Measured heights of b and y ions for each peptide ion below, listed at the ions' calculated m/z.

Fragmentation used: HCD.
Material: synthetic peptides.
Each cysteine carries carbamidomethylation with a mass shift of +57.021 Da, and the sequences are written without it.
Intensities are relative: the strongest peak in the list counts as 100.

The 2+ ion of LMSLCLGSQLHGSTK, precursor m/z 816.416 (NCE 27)
147.1128	6	y1
245.1318	22	b2
248.1605	5	y2
332.1638	27	b3
335.1925	3	y3
392.2140	30	y4
445.2479	10	b4
514.2802	4	y10 2+
529.2729	28	y5
594.2955	19	y11 2+
605.2786	6	b5
642.3569	23	y6
650.8375	21	y12 2+
694.3536	80	y13 2+
718.3626	5	b6
743.3630	4	b14 2+
759.8738	21	y14 2+
775.3841	4	b7
857.4476	29	y8
914.4690	100	y9
990.4747	4	b9
1027.5531	44	y10
1187.5837	44	y11
1240.6177	15	b11
1300.6678	9	y12
1387.6998	19	y13

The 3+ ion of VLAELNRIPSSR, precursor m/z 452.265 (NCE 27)
175.1190	1	y1
213.1598	7	b2
223.6215	1	y4 2+
284.1969	1	b3
358.2141	1	y6 2+
398.7374	1	b7 2+
413.2395	1	b4
415.2356	1	y7 2+
446.2358	4	y4
471.7776	5	y8 2+
536.2989	9	y9 2+
559.3198	1	y5
571.8174	100	y10 2+
628.3595	27	y11 2+
715.4210	1	y6
796.4676	1	b7
909.5516	1	b8

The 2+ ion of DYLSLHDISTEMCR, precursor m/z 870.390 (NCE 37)
175.1190	33	y1
279.0975	85	b2
392.1816	32	b3
466.1901	29	y3
574.7448	24	y9 2+
783.3124	36	y6
896.3964	87	y7
1011.4234	100	y8
1148.4823	64	y9
1348.5984	18	y11

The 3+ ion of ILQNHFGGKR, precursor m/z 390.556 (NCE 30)
175.1190	77	y1
227.1754	10	b2
303.2139	3	y2
351.1957	35	y6 2+
360.2354	8	y3
408.2172	42	y7 2+
417.2568	84	y4
472.2465	27	y8 2+
528.7885	100	y9 2+
564.3253	96	y5
701.3842	47	y6
815.4271	53	y7
943.4857	4	y8

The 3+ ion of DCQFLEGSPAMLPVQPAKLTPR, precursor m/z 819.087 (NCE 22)
272.1717	1	y2
276.0649	16	b2
391.7478	2	y7 2+
404.1234	26	b3
551.1918	34	b4
553.8376	13	y10 2+
610.3797	4	y11 2+
664.2759	24	b5
675.9000	2	y12 2+
711.4185	1	y13 2+
759.9449	49	y14 2+
782.4883	3	y7
793.3185	22	b6
803.4609	17	y15 2+
831.9716	100	y16 2+
850.3400	4	b7
896.4929	84	y17 2+
937.3720	8	b8
953.0350	58	y18 2+
1026.5692	35	y19 2+
1090.5984	13	y20 2+
1106.6681	8	y10
1236.5023	1	b11
1349.5864	1	b12

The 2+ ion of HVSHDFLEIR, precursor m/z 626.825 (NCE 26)
175.1190	5	y1
237.1346	60	b2
288.2030	21	y2
324.1666	6	b3
417.2456	2	y3
461.2256	2	b4
465.2456	3	y7 2+
508.7616	7	y8 2+
558.2958	18	y9 2+
576.2525	6	b5
677.3981	9	y5
792.4250	8	y6
836.4050	4	b7
929.4839	11	y7
965.4476	12	b8
1016.5160	100	y8
1078.5316	2	b9
1115.5844	9	y9

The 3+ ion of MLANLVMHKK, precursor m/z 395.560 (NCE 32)
147.1128	100	y1
206.6370	3	y3 2+
245.1318	32	b2
275.2078	58	y2
316.1689	10	b3
378.2335	13	y6 2+
412.2667	76	y3
430.2119	14	b4
435.2549	25	y7 2+
470.7735	42	y8 2+
527.3155	10	y9 2+
543.2960	96	b5
543.3072	96	y4
642.3643	74	b6
642.3755	74	y5
755.4597	42	y6
869.5026	26	y7
940.5397	12	y8

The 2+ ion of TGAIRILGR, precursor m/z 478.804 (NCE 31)
159.0764	73	b2
175.1190	84	y1
230.1135	85	b3
232.1404	40	y2
307.7085	12	y5 2+
343.1976	13	b4
345.2245	42	y3
364.2505	7	y6 2+
399.7690	15	y7 2+
428.2798	22	y8 2+
458.3085	100	y4
499.2987	37	b5
612.3828	19	b6
614.4097	5	y5
725.4669	51	b7
782.4883	100	b8